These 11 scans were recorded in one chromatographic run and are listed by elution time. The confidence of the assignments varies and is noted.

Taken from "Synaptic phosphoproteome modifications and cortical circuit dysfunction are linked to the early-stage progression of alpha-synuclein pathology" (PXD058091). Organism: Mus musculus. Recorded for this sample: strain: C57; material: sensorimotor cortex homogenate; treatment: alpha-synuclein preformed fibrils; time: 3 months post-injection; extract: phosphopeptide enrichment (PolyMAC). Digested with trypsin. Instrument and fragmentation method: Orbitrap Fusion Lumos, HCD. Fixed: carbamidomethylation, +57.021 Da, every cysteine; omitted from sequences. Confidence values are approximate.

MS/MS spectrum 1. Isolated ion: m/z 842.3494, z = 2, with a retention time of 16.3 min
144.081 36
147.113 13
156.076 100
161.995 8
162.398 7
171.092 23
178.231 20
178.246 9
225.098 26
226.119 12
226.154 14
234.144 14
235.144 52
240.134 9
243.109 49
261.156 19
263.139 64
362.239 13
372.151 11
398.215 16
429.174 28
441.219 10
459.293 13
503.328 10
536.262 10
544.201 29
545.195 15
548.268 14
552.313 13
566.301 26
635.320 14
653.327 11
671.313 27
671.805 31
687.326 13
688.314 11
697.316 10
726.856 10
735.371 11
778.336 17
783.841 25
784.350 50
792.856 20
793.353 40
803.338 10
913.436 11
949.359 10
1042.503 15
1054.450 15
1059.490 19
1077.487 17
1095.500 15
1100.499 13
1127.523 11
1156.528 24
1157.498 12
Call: VYISS[+79.9663]PHSS[+79.9663]PAHNK
Assignment confidence: low, 50%
Other contenders: VYISS[+79.9663]PHS[+79.9663]SPAHNK - very low, 25%; VYIS[+79.9663]SPHSS[+79.9663]PAHNK - very low, 10%; VYIS[+79.9663]SPHS[+79.9663]SPAHNK - very low, 5%
Localization is not certain.
Organism: Mus musculus
Fragment assignments, assuming the first: 147.113 y1, 235.144 a2, 261.156 y2, 263.139 b2, 398.215 y3, 566.301 y5, 635.320 y6-H3PO4, 1054.450 y9

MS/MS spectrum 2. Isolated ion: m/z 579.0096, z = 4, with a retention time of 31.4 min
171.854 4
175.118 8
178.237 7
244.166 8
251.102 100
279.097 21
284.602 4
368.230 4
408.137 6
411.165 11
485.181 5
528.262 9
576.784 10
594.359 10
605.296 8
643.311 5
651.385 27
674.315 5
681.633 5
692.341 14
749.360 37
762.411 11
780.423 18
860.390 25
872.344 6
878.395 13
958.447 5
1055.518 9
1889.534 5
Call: QLSHDQES[+79.9663]VGPPSLDGQHSSK
Assignment confidence: low, 50%
Other contenders: QLS[+79.9663]HDQESVGPPSLDGQHSSK - very low, 35%
Localization is not certain.
Organism: Mus musculus
Fragment assignments, assuming the first: 528.262 y10++, 576.784 y11++, 605.296 y12++, 643.311 y6, 958.447 y9, 1055.518 y10

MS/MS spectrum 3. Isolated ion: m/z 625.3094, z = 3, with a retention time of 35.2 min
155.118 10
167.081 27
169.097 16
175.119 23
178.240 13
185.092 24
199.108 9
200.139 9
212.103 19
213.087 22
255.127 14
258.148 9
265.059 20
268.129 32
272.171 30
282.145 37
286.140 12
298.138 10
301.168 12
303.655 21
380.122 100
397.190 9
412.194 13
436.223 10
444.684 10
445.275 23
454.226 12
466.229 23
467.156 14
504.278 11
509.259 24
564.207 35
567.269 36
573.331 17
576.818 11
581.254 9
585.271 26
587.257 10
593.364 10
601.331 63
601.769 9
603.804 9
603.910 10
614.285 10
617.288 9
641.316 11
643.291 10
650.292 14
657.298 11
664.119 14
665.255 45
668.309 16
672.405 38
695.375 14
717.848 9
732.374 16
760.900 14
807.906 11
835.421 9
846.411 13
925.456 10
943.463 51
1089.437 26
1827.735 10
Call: ARDS[+79.9663]PPPSSNIVQGQIK
Assignment confidence: high, 85%
Other contenders: none of these - very low, 15%
Mods: phosphorylation on S4; Calculated monoisotopic mass: 1872.9095 Da; Mass error: -1.7 ppm; Explained intensity: 15%; Organism: Mus musculus; Residues whose order the peaks leave open: A1-S8, S9-N10, G14-K17
Fragment assignments: 255.127 b5-H3PO4++, 303.655 b6-H3PO4++, 412.194 b4-H3PO4, 444.684 b8++, 445.275 y4, 573.331 y5, 576.818 y11-H2O++, 601.769 b11++, 672.405 y6, 1089.437 b10

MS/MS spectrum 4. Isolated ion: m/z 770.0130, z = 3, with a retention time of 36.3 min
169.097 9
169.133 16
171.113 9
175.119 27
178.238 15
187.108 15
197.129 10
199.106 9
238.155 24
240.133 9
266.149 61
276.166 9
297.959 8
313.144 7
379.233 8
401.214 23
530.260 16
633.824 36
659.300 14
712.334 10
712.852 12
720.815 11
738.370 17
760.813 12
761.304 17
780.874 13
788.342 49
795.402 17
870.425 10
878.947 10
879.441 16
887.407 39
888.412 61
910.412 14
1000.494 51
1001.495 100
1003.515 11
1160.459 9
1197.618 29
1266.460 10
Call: TPEGS[+79.9663]PVHGSGPSKDSFGELSR
Assignment confidence: moderate, 70%
Other contenders: T[+79.9663]PEGSPVHGSGPSKDSFGELSR - very low, 20%
Localization is not certain.
Organism: Mus musculus
Fragment assignments, assuming the first: 171.113 a2, 175.119 y1, 199.106 b2, 712.334 y14++, 780.874 y15++, 795.402 y7, 870.425 y17-NH3++, 878.947 y17++, 879.441 y17++ iso1, 910.412 y8

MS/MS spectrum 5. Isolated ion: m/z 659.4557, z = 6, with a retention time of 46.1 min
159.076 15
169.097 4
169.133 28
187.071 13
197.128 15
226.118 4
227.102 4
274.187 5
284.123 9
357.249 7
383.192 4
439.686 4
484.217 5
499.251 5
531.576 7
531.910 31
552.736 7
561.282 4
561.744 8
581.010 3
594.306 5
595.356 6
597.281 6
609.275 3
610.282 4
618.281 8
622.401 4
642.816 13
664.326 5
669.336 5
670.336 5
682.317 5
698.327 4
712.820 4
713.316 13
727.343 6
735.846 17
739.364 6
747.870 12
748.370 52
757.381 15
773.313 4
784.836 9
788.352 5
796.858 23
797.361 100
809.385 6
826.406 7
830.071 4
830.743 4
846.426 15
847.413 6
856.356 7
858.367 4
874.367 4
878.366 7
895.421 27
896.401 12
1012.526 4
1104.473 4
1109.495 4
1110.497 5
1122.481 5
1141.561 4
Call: EKEDAHADPEIQPMKEDDGTFGEYS[+79.9663]DAEDHKPLK
Assignment confidence: high, 90%
Other contenders: none
Mods: phosphorylation on S25; Calculated monoisotopic mass: 3950.6830 Da; Mass error: +1.9 ppm; Explained intensity: 18%; Organism: Mus musculus; Residues whose order the peaks leave open: E1-E10, P13-T20, G22-Y24, S25-D29, H30-K31, P32-K34
Fragment assignments: 357.249 y3, 439.686 b8-H2O++, 552.736 b10-H2O++, 561.282 y10-H3PO4++, 561.744 b10++, 609.275 b11-H2O++, 610.282 y10++, 618.281 b11++, 622.401 y5, 642.816 y11-H3PO4++, 682.317 b12++, 735.846 y13-H3PO4++, 784.836 y13++, 809.385 y14-H3PO4++, 858.367 y14++, 878.366 b8-H2O, 1104.473 b10-H2O, 1122.481 b10

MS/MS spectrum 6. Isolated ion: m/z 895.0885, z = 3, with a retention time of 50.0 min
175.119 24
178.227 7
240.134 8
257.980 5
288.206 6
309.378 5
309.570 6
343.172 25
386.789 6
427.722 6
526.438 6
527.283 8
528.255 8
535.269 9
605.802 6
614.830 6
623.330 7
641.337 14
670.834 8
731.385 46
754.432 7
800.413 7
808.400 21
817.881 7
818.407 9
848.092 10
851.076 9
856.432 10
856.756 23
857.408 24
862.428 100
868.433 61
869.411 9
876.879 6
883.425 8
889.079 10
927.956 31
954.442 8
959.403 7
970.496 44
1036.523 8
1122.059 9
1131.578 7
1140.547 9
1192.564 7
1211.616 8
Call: RADANLLTDTGTESSPRS[+79.9663]PVCSLR
Assignment confidence: moderate, 70%
Other contenders: RADANLLTDTGTESS[+79.9663]PRSPVCSLR - very low, 10%; none of these - very low, 20%
Localization is not certain.
Fragment assignments, assuming the first: 175.119 y1, 288.206 y2, 343.172 b3, 527.283 y9-H3PO4++, 528.255 b5, 535.269 y4, 623.330 b6-H2O, 641.337 b6, 670.834 b13-H2O++, 731.385 y6, 754.432 b7, 800.413 y7-H3PO4, 808.400 y15-H3PO4++, 862.428 parent-H3PO4+++, 889.079 parent-H2O+++, 927.956 b18-H3PO4++, 970.496 b9, 1122.059 y21-H3PO4++, 1211.616 b12-H2O

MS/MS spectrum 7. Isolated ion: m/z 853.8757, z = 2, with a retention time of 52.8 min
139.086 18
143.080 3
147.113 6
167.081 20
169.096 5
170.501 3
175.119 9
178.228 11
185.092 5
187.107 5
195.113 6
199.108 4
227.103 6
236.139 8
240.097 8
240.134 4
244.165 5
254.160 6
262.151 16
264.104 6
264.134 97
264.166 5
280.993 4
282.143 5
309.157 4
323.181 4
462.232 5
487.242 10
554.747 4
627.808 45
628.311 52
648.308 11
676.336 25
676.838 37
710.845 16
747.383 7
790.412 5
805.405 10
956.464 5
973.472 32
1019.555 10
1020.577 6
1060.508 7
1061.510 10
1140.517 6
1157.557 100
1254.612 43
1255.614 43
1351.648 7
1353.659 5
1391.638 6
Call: STS[+79.9663]PPPSPEVWAESR
Assignment confidence: high, 90%
Other contenders: S[+79.9663]TSPPPSPEVWAESR - very low, 5%
Localization is not certain.
Mods: phosphorylation on S3; Calculated monoisotopic mass: 1705.7349 Da; Mass error: +1.2 ppm; Explained intensity: 79%; Organism: Mus musculus; Residues whose order the peaks leave open: S1-S3, P8-E9, A12-E13
Fragment assignments, assuming the first: 167.081 internal-PS-H2O, 175.119 y1, 185.092 internal-PS, 195.113 internal-PP, 199.108 internal-PE-CO, 227.103 internal-PE, 262.151 y2, 264.134 internal-PPS-H2O, 282.143 internal-PPS, 462.232 y4, 487.242 y8++, 627.808 y11++, 628.311 y11++ iso1, 648.308 y5, 676.336 y12++, 676.838 y12++ iso1, 710.845 y13-H3PO4++, 747.383 y6, 973.472 y8, 1060.508 y9, 1140.517 y10-NH3, 1157.557 y10, 1254.612 y11, 1255.614 y11 iso1, 1351.648 y12

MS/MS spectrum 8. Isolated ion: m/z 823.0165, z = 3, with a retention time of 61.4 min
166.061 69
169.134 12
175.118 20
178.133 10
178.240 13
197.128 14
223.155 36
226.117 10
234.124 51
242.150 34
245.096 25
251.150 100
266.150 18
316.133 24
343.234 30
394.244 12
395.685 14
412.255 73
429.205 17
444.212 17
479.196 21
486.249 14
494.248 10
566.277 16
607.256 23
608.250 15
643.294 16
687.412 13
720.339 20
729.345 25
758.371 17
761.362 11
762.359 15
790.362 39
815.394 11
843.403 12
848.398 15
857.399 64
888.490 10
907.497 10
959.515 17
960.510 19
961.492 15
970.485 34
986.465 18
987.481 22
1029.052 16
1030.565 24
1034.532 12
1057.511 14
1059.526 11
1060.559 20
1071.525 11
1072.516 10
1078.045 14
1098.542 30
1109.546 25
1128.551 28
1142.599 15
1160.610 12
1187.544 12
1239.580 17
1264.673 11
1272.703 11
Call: RGHYEFPVVDDLS[+79.9663]S[+79.9663]GDTKER
Assignment confidence: low, 45%
Other contenders: RGHYEFPVVDDLSS[+79.9663]GDT[+79.9663]KER - very low, 30%; RGHYEFPVVDDLS[+79.9663]SGDT[+79.9663]KER - very low, 10%
Localization is not certain.
Fragment assignments, assuming the first: 175.118 y1, 395.685 b6++, 444.212 b7++, 643.294 b5, 790.362 b6

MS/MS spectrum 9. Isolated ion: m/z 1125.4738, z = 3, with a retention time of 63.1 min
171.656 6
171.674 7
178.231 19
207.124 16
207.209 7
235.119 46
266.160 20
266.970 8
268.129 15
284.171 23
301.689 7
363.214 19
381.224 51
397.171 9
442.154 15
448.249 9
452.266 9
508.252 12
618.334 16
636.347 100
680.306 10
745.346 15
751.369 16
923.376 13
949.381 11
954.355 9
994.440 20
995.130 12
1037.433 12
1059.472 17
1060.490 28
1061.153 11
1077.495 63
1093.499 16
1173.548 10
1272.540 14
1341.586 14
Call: unknown

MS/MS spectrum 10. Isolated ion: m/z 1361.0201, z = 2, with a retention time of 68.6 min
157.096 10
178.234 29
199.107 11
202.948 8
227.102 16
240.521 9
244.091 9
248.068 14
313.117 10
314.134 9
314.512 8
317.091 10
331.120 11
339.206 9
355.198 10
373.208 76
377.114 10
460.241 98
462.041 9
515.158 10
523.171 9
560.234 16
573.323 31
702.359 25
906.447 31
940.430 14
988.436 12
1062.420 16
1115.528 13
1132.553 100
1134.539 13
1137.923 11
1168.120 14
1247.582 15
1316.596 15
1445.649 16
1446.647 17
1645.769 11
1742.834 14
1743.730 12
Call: SSCSEYS[+79.9663]PSIES[+79.9663]DPEGFEISPEK
Assignment confidence: very low, 30%
Other contenders: SSCS[+79.9663]EYSPSIES[+79.9663]DPEGFEISPEK - very low, 20%; SS[+79.9663]CSEYSPSIES[+79.9663]DPEGFEISPEK - very low, 20%; SSCSEY[+79.9663]SPSIES[+79.9663]DPEGFEISPEK - very low, 10%; none of these - very low, 20%
Localization is not certain.
Fragment assignments, assuming the first: 199.107 internal-PE-CO, 227.102 internal-PE, 248.068 internal-SC, 314.134 internal-SPE, 317.091 b3-H2O, 355.198 y3-H2O, 373.208 y3, 377.114 internal-CSE, 460.241 y4, 560.234 internal-PEGFE, 573.323 y5, 702.359 y6, 906.447 y8, 1115.528 y10-NH3, 1132.553 y10, 1247.582 y11, 1316.596 y12-H3PO4, 1445.649 y13-H3PO4, 1446.647 y13-H3PO4 iso1, 1645.769 y15-H3PO4, 1742.834 y16-H3PO4, 1743.730 y15

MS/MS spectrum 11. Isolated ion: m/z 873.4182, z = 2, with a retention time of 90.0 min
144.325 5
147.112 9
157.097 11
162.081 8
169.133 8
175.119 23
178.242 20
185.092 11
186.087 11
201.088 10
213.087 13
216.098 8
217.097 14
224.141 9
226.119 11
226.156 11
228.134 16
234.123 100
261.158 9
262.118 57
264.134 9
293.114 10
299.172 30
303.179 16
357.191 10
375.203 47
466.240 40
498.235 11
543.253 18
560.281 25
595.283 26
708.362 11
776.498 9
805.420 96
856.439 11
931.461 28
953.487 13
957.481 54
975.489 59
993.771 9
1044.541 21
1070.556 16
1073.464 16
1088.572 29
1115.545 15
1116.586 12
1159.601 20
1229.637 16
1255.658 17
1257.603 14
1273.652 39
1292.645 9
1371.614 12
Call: NFLNALTS[+79.9663]PIEYQR
Assignment confidence: high, 90%
Other contenders: NFLNALT[+79.9663]SPIEYQR - very low, 10%
Localization is not certain.
Mods: phosphorylation on S8; Calculated monoisotopic mass: 1744.8186 Da; Mass error: +1.9 ppm; Explained intensity: 63%; Organism: Mus musculus; Residues whose order the peaks leave open: N1-F2, N4-A5, T7-S8
Fragment assignments, assuming the first: 175.119 y1, 186.087 internal-NA, 228.134 internal-LN, 234.123 a2, 261.158 internal-FL, 262.118 b2, 293.114 internal-EY, 299.172 internal-LNA, 303.179 y2, 357.191 b3-H2O, 375.203 b3, 466.240 y3, 543.253 b5-NH3, 560.281 b5, 595.283 y4, 708.362 y5, 805.420 y6, 975.489 y8-H3PO4, 1073.464 y8, 1088.572 y9-H3PO4, 1159.601 y10-H3PO4, 1273.652 y11-H3PO4